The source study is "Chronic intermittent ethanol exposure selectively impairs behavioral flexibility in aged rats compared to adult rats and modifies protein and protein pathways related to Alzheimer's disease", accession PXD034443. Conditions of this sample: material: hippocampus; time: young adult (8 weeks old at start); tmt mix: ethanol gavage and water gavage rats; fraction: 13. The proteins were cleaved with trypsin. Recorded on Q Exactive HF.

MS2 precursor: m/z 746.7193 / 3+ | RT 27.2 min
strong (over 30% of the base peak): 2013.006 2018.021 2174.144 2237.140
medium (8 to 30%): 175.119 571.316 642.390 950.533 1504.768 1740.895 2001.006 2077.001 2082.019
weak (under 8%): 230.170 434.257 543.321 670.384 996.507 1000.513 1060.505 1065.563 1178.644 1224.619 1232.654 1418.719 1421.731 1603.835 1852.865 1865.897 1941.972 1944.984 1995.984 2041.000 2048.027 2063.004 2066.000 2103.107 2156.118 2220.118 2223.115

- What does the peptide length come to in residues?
  The peptide has 13 residues.

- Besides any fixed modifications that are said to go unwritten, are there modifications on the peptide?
  Yes, it has a TMTpro tag on the N-terminus, oxidation on M4 and a TMTpro tag on K11.

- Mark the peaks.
  175.119	y1
950.533	y5
1065.563	y6
1178.644	y7
1421.731	y9
434.257	b1
571.316	b2
670.384	b3
1060.505	b6
1504.768	y10-CH4SO
1603.835	y11-CH4SO
1740.895	y12-CH4SO
996.507	b6-CH4SO
1224.619	b8-CH4SO
543.321	a2
642.390	a3

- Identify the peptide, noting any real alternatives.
  (tmtpro)-EHVM(ox)NEIDNNK(tmtpro)DR
Reliability: 0.99
Runners-up: -

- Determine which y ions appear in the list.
  y1, y5, y6, y7 and y9.

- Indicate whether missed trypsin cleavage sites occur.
  1; cleavage was missed after K11.

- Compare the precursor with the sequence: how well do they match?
  The theoretical m/z is 746.7191, which gives an error of +0.2 ppm.